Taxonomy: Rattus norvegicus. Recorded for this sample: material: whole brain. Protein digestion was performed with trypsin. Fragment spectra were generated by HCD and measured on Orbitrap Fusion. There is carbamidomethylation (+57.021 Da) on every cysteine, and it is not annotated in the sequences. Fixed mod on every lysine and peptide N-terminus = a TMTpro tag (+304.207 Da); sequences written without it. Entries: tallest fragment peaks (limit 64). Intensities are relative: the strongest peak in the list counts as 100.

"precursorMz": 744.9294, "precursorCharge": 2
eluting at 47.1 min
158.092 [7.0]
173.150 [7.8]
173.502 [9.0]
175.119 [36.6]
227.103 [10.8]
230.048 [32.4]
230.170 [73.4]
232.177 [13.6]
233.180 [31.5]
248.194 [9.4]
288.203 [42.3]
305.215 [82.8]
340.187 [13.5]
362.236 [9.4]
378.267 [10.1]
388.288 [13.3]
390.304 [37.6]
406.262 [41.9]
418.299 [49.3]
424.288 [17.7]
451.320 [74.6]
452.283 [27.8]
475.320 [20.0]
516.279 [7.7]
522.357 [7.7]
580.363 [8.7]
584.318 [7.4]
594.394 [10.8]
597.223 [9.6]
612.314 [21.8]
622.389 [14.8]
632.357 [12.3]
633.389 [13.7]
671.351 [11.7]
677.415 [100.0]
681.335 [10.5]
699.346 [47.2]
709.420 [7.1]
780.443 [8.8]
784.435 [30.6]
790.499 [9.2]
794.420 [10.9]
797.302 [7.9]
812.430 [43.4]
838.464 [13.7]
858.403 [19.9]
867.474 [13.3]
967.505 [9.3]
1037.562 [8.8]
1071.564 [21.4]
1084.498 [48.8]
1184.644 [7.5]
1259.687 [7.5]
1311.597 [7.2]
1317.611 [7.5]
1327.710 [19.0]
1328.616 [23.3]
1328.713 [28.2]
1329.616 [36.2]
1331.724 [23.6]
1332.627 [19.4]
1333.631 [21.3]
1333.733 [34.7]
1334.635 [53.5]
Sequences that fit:
#1 FCSLPEK (good, 85%)
#2 IGFMNNGK (speculative, 10%)
The fragments do not clearly separate these candidates.
Mods: only the fixed ones
Bonds covered: 6 of 6
Fragment matches (top candidate): intact tag (305.215) | int. LPE (340.187) | a1 (424.288) | y1 (451.320) | b1 (452.283) | y2 (580.363) | a2 (584.318) | b2 (612.314) | a3 (671.351) | y3 (677.415) | b3-H2O (681.335) | b3 (699.346) | a4 (784.435) | y4 (790.499) | b4-H2O (794.420) | b4 (812.430) | y6 (1037.562)